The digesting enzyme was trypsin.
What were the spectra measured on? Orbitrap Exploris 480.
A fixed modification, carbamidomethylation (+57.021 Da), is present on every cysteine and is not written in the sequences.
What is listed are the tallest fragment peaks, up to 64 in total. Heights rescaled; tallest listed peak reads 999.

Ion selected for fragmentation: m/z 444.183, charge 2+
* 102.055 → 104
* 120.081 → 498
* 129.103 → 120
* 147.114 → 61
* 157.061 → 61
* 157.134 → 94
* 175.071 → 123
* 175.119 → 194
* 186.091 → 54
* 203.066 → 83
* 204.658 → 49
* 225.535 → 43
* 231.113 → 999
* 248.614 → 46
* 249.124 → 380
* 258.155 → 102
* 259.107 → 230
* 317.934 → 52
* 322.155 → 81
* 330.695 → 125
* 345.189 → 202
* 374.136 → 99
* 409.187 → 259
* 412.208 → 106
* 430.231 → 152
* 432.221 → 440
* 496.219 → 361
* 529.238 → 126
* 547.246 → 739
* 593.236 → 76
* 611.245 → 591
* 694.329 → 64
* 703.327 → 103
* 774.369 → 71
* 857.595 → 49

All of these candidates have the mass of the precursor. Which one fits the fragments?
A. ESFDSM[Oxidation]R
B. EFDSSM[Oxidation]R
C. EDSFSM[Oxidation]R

Answer: B

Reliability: 99%
Peak assignments: a(1) at 102.055, imm F at 120.081, internal SS-H2O at 157.061, internal SS at 175.071, y(1) at 175.119, internal DS at 203.066, y(4)^2+ at 248.614, a(2) at 249.124, y(2)-CH4SO at 258.155, b(2)-H2O at 259.107, y(2) at 322.155, y(3)-CH4SO at 345.189, b(3)-H2O at 374.136, y(3) at 409.187, y(4)-CH4SO at 432.221, y(4) at 496.219, y(5)-CH4SO at 547.246, y(5)-H2O at 593.236, y(5) at 611.245